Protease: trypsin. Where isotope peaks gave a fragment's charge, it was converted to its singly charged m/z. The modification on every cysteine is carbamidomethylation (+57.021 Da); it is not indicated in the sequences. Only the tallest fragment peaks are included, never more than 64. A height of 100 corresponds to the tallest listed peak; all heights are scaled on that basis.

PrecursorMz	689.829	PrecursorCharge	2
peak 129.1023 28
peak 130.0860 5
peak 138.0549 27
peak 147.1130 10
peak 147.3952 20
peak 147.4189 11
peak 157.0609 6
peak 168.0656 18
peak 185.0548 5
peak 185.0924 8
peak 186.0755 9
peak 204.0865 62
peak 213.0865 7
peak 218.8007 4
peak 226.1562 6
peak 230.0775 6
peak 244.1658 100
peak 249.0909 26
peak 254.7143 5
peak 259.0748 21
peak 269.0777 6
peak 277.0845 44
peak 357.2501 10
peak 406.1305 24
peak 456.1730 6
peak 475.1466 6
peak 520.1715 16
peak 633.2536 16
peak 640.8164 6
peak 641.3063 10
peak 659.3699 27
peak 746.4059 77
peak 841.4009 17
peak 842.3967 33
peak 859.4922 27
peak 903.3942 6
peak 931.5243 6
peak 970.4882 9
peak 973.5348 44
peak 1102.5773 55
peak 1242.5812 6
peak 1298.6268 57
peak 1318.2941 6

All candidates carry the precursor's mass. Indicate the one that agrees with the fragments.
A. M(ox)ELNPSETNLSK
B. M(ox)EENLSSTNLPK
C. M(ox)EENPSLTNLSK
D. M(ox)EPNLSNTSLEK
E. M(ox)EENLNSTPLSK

B

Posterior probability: 99%
Annotated peaks:
  129.1023 y1-H2O
  130.0860 y1-NH3
  147.1130 y1
  213.0865 b2-CH4SO
  226.1562 y2-H2O
  244.1658 y2
  249.0909 a2
  259.0748 b2-H2O
  277.0845 b2
  357.2501 y3
  406.1305 b3
  456.1730 b4-CH4SO
  520.1715 b4
  633.2536 b5
  659.3699 y6
  746.4059 y7
  859.4922 y8
  973.5348 y9
  1102.5773 y10